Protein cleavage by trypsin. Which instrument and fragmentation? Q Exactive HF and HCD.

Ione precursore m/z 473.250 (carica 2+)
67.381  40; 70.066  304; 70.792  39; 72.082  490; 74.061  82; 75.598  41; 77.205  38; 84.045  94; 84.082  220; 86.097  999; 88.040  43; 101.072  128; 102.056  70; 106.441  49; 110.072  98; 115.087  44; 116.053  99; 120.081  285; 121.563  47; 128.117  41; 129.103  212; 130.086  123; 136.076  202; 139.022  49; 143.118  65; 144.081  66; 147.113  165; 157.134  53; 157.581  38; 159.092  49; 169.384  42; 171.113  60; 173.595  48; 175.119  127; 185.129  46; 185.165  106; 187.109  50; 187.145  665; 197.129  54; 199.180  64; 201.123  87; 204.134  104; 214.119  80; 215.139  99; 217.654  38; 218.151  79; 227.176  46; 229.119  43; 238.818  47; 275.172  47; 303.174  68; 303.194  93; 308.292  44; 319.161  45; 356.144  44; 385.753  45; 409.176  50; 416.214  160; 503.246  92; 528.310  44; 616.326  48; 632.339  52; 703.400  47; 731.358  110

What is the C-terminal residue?
Lysine, written K.

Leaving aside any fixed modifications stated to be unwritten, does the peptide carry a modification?
The answer is no.

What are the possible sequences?
TLDISPDGK
Estimated confidence: 0.99

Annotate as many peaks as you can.
147.11 [y1 +K], 204.13 [y2 +G], 319.16 [y3 +D], 416.21 [y4 +P], 503.25 [y5 +S], 616.33 [y6 +I], 731.36 [y7 +D], 215.14 [b2 +TL], 129.10 [y1-H2O], 130.09 [y1-NH3], 187.11 [y2-NH3], 197.13 [b2-H2O], 74.06 [a1], 187.15 [a2], 201.12 [int. IS], 229.12 [int. LD], 70.07 [immonium P], 84.08 [immonium K-NH3], 86.10 [immonium L/I], 88.04 [immonium D]

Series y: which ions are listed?
y1, y2, y3, y4, y5, y6 and y7.